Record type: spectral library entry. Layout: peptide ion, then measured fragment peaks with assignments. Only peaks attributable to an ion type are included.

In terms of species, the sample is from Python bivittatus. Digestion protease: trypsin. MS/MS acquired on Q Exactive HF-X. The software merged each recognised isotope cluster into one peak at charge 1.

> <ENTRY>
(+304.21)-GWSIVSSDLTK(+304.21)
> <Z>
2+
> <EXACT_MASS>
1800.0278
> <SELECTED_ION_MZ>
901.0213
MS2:
305.21=9% [tag ion] 362.24=14% [b1] 451.32=22% [y1] 520.32=7% [a2] 548.32=13% [b2]
552.37=15% [y2] 607.35=2% [a3] 617.34=4% [b3-H2O] 635.35=22% [b3] 665.45=21% [y3]
720.44=8% [a4] 730.42=6% [b4-H2O] 748.43=25% [b4] 780.48=6% [y4] 819.50=2% [a5]
847.50=28% [b5] 867.51=10% [y5] 892.01=4% [prec-H2O 2+] 916.52=2% [b6-H2O] 934.53=11% [b6]
954.54=27% [y6] 1003.55=3% [b7-H2O] 1021.56=3% [b7] 1035.60=2% [y7-H2O] 1053.61=17% [y7]
1118.58=1% [b8-H2O] 1136.59=24% [b8] 1166.69=5% [y8] 1249.67=8% [b9] 1253.73=9% [y9]
1332.71=1% [b10-H2O] 1350.72=7% [b10] 1439.81=3% [y10] 1801.03=100% [prec]
Est. probability: 0.99

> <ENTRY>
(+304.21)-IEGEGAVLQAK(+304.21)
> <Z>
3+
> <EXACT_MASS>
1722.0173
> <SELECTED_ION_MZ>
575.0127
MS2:
172.11=1% [QA-CO internal] 185.16=4% [VL-CO internal] 187.07=5% [EG internal] 200.10=1% [QA internal] 213.16=2% [VL internal]
226.16=2% [y1 2+] 242.15=9% [LQ internal] 244.09=2% [GEG internal] 305.21=9% [tag ion] 313.19=1% [LQA internal]
373.14=1% [EGEG internal] 390.30=4% [a1] 418.30=20% [b1] 451.32=49% [y1] 504.35=1% [y2-H2O]
522.36=60% [y2] 547.34=15% [b2] 586.35=1% [b3-H2O] 604.36=10% [b3] 632.41=15% [y3-H2O]
633.39=18% [y3-NH3] 650.42=26% [y3] 705.41=2% [a4] 715.39=3% [b4-H2O] 733.40=17% [b4]
746.47=2% [y4-NH3] 763.50=13% [y4] 790.43=72% [b5] 833.47=15% [a6] 843.45=4% [b6-H2O]
861.46=100% [b6] 932.54=2% [a7] 960.53=15% [b7] 1073.61=4% [b8]
Est. probability: 0.99

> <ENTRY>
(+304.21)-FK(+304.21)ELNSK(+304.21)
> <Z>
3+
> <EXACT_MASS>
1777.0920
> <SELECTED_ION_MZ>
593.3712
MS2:
120.08=32% [immonium F] 305.21=90% [tag ion] 424.29=17% [a1] 442.80=16% [b2 2+] 451.32=100% [y1]
452.28=51% [b1] 538.35=71% [y2] 652.39=59% [y3] 765.48=60% [y4] 894.52=36% [y5]
985.63=23% [a3] 1013.63=61% [b3] 1126.71=18% [b4] 1240.76=39% [b5] 1326.82=32% [y6]
Est. probability: 0.99

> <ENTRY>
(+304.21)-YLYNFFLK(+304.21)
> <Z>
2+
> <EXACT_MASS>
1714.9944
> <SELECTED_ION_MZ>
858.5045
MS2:
120.08=45% [immonium F] 136.08=21% [immonium Y] 305.21=45% [tag ion] 440.28=27% [a1] 451.32=100% [y1]
468.28=68% [b1] 564.40=39% [y2] 581.36=48% [b2] 711.47=22% [y3] 744.42=29% [b3]
972.58=16% [y5] 977.54=7% [a5] 1005.54=38% [b5]
Est. probability: 0.99

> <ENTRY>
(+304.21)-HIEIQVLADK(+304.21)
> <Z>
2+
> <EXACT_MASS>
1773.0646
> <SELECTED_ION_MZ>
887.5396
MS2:
110.07=15% [immonium H] 305.21=42% [tag ion] 414.28=28% [a1] 442.27=92% [b1] 451.32=100% [y1]
527.36=10% [a2] 555.36=51% [b2] 566.35=28% [y2] 637.38=42% [y3] 656.40=8% [a3]
684.40=75% [b3] 750.47=40% [y4] 769.49=11% [a4] 797.48=50% [b4] 849.54=12% [y5]
850.54=12% [y5 isotope] 925.54=31% [b5] 926.55=35% [b5 isotope] 1024.61=49% [b6] 1090.68=17% [y7]
1208.73=14% [b8] 1219.72=26% [y8] 1323.76=30% [b9]
Est. probability: 0.99